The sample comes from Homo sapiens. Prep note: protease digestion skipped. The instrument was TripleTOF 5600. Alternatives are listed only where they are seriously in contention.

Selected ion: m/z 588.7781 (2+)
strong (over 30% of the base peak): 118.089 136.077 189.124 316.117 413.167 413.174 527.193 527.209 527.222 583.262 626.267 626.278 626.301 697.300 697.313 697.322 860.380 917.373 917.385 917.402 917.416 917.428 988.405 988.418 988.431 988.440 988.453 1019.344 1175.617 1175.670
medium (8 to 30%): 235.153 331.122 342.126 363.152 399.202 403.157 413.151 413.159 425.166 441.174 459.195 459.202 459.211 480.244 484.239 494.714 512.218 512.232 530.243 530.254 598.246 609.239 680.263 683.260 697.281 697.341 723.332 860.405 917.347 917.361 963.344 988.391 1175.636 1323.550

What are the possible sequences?
NPDEAVAYGAAV (confidence 99%)

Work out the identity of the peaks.
- y2, 189.124
- y5, 480.244
- b5, 527.209
- b6, 626.278
- b7, 697.313
- b8, 860.380
- b9, 917.402
- b10, 988.440
- internal DEA, 316.117
- internal PDEA, 413.167
- internal PDEAV, 512.232
- imm Y, 136.077

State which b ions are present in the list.
b5, b6, b7, b8, b9 and b10.

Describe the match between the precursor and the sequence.
The calculated value is m/z 588.7802, and the resulting error is -3.6 ppm.

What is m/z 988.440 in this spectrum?
The peak at m/z 988.440 is assigned to b10, which represents the first 10 residues (NPDEAVAYGA), charge 1+.